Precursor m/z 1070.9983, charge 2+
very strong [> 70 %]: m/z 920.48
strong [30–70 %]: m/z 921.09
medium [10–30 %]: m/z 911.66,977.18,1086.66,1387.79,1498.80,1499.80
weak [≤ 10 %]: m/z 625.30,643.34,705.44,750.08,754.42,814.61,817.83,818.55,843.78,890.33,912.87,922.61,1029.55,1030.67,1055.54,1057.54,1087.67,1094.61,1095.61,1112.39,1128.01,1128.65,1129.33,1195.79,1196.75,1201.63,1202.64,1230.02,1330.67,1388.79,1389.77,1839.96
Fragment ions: y18++ 920.48 | y15 1498.80 | y11 1086.66 | y15 M+1 1499.80 | y19++ 977.18 | y18-H2O++ 911.66 | y7 818.55 | y12 1201.63 | y15++ 750.08 | y11 M+1 1087.67 | y6 705.44 | y10 1029.55 | y18 1839.96 | b9-H2O 922.61 | y12 M+1 1202.64 | b11-H2O 1094.61 | y13 1330.67 | b10 1055.54 | y16++ 814.61 | b6-H2O 625.30 | b6 643.34 | y10 M+1 1030.67 | b11-H2O M+1 1095.61
Best match: STIPDEPAEDGPGGLGFEQPK 99%
Chemical formula: C93H141N23O35 | Calculated monoisotopic mass: 2139.9960 Da | Matched intensity: 63% | Bonds covered: 10 of 20 | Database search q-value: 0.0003 | From protein: Uncharacterized protein (CHLRE_12g494100v5, A0A2K3D1T9) | Species: Chlamydomonas reinhardtii | Observed mass: 2139.982 Da | Residues whose order the peaks leave open: S1-T2, P4-D5, P7-A8, P12-G14, G16-K21

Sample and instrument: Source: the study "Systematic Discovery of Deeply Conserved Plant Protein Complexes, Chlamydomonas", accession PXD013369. Taxonomy: Chlamydomonas reinhardtii. Sample details: run type: fraction series; strain: UTEX 2337 (cell wall-less); material: whole cells; extract: nuclear extract (CelLytic PN kit); method: size exclusion fractionation (BioSep-SEC-s4000), Orbitrap Fusion; fraction: 34. Digestion of the proteins employed trypsin. Expect fragment mass errors of up to 0.5 m/z.